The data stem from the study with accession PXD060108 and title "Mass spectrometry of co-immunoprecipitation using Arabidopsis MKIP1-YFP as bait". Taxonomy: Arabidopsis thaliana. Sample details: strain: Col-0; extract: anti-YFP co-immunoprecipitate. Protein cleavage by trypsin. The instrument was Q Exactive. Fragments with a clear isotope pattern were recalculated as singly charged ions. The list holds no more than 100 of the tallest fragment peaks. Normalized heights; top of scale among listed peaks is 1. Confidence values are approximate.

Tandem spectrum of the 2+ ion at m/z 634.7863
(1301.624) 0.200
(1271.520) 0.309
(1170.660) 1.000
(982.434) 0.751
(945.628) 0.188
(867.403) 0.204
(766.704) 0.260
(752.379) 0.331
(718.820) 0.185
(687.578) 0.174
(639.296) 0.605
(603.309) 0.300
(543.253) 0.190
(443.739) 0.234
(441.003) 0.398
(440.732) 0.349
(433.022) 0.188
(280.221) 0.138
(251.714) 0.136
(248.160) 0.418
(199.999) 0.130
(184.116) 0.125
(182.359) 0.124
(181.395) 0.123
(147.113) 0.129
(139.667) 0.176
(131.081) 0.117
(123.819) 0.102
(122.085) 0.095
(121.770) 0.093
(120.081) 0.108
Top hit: ASQDDIFEDTK 99%
Molecular formula: C53H81N13O23; Monoisotopic mass: 1267.5568 Da; Mass error: +1.0 ppm; Share of listed intensity explained: 34%; Precursor neutral mass: 1267.558 Da
Ions assigned: 147.113 [y_1 +K]; 248.160 [y_2 +T]; 639.296 [y_5 +FED]; 752.379 [y_6 +I]; 867.403 [y_7 +D]; 982.434 [y_8 +D]; 131.081 [a_2]; 120.081 [immonium F]